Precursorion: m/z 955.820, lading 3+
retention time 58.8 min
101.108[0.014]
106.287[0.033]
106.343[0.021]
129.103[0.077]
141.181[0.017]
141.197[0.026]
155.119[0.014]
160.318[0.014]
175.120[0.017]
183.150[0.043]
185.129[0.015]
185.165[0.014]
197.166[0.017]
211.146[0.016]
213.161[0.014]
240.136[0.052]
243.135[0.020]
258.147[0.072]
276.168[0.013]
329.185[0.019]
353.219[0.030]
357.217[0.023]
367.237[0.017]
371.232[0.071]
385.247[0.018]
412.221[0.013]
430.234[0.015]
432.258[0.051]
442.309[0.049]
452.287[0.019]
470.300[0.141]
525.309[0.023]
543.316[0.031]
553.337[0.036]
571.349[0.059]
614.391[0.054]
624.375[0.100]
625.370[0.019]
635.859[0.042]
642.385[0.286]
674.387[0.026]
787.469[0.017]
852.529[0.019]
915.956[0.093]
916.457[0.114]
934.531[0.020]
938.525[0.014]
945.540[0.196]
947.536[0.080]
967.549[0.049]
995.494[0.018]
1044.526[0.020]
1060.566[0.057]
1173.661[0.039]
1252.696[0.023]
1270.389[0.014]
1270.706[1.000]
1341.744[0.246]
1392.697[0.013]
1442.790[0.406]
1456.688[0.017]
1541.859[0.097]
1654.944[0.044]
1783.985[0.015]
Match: YGISPLFVSMVSKPSEQHVQIM[Oxidation]ESR [tentative, 55%]
Measured neutral mass: 2864.438 Da
Interpreted peaks:
101.108[0.014] = immonium K
106.287[0.033] = ?
106.343[0.021] = ?
129.103[0.077] = ?
141.181[0.017] = ?
141.197[0.026] = ?
155.119[0.014] = ?
160.318[0.014] = ?
175.120[0.017] = y1
183.150[0.043] = ?
185.129[0.015] = ?
185.165[0.014] = ?
197.166[0.017] = ?
211.146[0.016] = ?
213.161[0.014] = ?
240.136[0.052] = ?
243.135[0.020] = ?
258.147[0.072] = ?
276.168[0.013] = ?
329.185[0.019] = ?
353.219[0.030] = ?
357.217[0.023] = ?
367.237[0.017] = ?
371.232[0.071] = ?
385.247[0.018] = ?
412.221[0.013] = ?
430.234[0.015] = ?
432.258[0.051] = ?
442.309[0.049] = ?
452.287[0.019] = ?
470.300[0.141] = ?
525.309[0.023] = ?
543.316[0.031] = ?
553.337[0.036] = ?
571.349[0.059] = ?
614.391[0.054] = ?
624.375[0.100] = ?
625.370[0.019] = ?
635.859[0.042] = ?
642.385[0.286] = ?
674.387[0.026] = ?
787.469[0.017] = ?
852.529[0.019] = ?
915.956[0.093] = ?
916.457[0.114] = ?
934.531[0.020] = ?
938.525[0.014] = ?
945.540[0.196] = ?
947.536[0.080] = ?
967.549[0.049] = ?
995.494[0.018] = ?
1044.526[0.020] = y18(2+)
1060.566[0.057] = ?
1173.661[0.039] = ?
1252.696[0.023] = ?
1270.389[0.014] = ?
1270.706[1.000] = ?
1341.744[0.246] = ?
1392.697[0.013] = b13-NH3
1442.790[0.406] = ?
1456.688[0.017] = y12
1541.859[0.097] = ?
1654.944[0.044] = ?
1783.985[0.015] = ?

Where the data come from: The sample was obtained from Saccharomyces cerevisiae. Recorded for this sample: material: mitochondria; genotype: fmp40 deletion; method: Orbitrap Exploris 480, DDA positive mode. Peptides were produced with trypsin as the protease. Peptide fragmentation: HCD.